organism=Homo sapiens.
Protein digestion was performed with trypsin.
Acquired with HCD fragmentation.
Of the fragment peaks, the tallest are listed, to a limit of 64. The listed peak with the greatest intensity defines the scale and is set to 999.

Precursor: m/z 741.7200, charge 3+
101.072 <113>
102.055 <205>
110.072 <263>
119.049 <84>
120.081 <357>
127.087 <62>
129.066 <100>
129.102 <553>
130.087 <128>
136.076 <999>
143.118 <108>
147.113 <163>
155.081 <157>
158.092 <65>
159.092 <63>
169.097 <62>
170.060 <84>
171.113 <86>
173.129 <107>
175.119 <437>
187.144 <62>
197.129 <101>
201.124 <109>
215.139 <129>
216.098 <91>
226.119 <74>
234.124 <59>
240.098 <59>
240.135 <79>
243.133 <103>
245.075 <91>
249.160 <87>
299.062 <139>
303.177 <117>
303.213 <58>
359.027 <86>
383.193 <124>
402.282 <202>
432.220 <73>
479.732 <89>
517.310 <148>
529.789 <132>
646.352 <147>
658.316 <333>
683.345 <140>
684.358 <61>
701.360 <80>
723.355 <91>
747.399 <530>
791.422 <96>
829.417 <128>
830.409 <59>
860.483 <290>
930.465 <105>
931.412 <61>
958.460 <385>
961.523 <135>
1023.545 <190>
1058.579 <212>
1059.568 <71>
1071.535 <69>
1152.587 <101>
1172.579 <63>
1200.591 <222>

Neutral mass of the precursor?
Evaluating 3 × (m/z − 1.00728) gives 2222.138 Da.

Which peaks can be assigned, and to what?
y1 at 175.119; y2 at 303.213; y3 at 402.282; y4 at 517.310; y5 at 646.352; y6 at 747.399; y7 at 860.483; y8 at 1023.545; y9 at 1152.587; b2 at 216.098; b6 at 701.360; b7 at 829.417; b8 at 958.460; b8²⁺ at 479.732; b9 at 1071.535; b10 at 1200.591; y1-NH3 at 158.092; b6-H2O at 683.345; a8 at 930.465; internal LS-CO at 173.129; internal LT-CO at 187.144; internal LT-H2O at 197.129; internal LS at 201.124; internal LT at 215.139; internal EL at 243.133; internal ED at 245.075; Imm-Q at 101.072; Imm-E at 102.055; Imm-Y at 136.076

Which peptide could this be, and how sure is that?
TNERLSQELEYLTEDVKR (confidence 0.90)

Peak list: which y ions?
y1, y2, y3, y4, y5, y6, y7, y8 and y9.

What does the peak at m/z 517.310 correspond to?
The annotation at m/z 517.310 is y4, which stands for the last 4 residues (DVKR), charge 1+.

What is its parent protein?
Nucleoprotein TPR (TPR, P12270), residues 130 to 147.